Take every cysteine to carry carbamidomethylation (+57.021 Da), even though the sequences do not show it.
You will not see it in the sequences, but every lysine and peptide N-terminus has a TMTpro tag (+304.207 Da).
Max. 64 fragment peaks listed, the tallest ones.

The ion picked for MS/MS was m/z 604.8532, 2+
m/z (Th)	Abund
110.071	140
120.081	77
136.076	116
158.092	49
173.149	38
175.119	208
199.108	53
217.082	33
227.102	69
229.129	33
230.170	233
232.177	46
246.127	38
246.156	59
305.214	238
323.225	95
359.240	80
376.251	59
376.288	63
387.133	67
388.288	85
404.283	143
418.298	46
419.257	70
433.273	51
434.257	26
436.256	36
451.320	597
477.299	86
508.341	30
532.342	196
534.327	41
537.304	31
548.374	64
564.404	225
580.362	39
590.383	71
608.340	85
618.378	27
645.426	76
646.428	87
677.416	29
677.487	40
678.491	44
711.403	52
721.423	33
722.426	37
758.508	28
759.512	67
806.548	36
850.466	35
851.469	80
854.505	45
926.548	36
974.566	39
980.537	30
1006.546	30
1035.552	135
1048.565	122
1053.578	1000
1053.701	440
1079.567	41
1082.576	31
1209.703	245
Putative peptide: MTALELAR
P(correct): 90%
Other candidates: -
Elemental formula: C46[13C]7H94N12[15N]2O15S | Intensity explained: 13% | Source protein: Dehydrogenase/reductase SDR family member 13 (Dhrs13, Q5SS80) | Protein positions: 51-58 | Taxon: Mus musculus | Order taken from the database: none
Fragment annotation:
- y1, 175.119
- y2, 246.156
- y3, 359.240
- b1, 436.256
- b2, 537.304
- b3, 608.340
- b4, 721.423
- b5, 850.466
- y1-NH3, 158.092
- y2-NH3, 229.129
- whole tag, 305.214

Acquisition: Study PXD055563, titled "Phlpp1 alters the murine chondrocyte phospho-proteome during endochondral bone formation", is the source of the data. Derived from Mus musculus. Recorded for this sample: material: chondrocytes; extract: total protein (unenriched); fraction: 08. Digestion of the proteins employed trypsin. MS used: Orbitrap Fusion Lumos.